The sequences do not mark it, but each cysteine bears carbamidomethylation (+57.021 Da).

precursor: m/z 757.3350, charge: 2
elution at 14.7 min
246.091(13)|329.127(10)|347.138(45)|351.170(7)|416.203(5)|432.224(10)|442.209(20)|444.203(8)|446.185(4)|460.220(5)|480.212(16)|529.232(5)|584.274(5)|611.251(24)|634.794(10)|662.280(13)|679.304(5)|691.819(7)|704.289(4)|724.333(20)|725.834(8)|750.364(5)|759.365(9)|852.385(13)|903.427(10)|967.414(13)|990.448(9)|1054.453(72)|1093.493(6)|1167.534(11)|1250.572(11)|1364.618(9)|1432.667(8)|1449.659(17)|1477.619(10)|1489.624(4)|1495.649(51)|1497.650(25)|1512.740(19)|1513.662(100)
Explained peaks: y3+ (351.170); y4+ (480.212); y5+ (611.251); y6+ (724.333); y7+ (852.385); y8+ (967.414); y9+ (1054.453); y10+ (1167.534); y10++ (584.274); y11++ (634.794); y12++ (691.819); b2+ (246.091); b3+ (347.138); b4+ (460.220); b6+ (662.280); b8+ (903.427); y9-CH4SO+ (990.448); y11-H2O+ (1250.572); y12-H2O+ (1364.618); b3-H2O+ (329.127); b4-H2O+ (442.209); a4+ (432.224); parent+ (1513.662)
Proposed peptide: MNTISDQIMEGM[Oxidation]K
Match confidence: 99%
Could also be: none
Mods: oxidation on M12; Formula: C60H104N16O23S3; Monoisotopic mass: 1512.6622 Da; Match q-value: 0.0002; Protein: GatB/YqeY domain protein (Amuc_0067, B2ULC3); Position in protein: 8-20; Protein's organism: Akkermansia muciniphila; Measured neutral mass: 1512.655 Da

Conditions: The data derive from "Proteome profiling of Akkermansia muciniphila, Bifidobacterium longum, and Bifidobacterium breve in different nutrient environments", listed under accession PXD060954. Biological source: Akkermansia muciniphila ATCC BAA-835. Cell pellets lysed in 8 M urea, reduced, FASP alkylation and trypsin digestion, C18 ZipTip desalting; nanoElute C18 (25 cm Aurora) separation on a timsTOF Pro in positive DDA-PASEF mode; spectral counting (NSAF) quantification. Experimental condition: strain: ATCC BAA-835; treatment: monoculture; medium: BHI base medium; material: cell pellet; time: 24 h. Peptides were generated by digestion with trypsin. MS instrument: timsTOF Pro.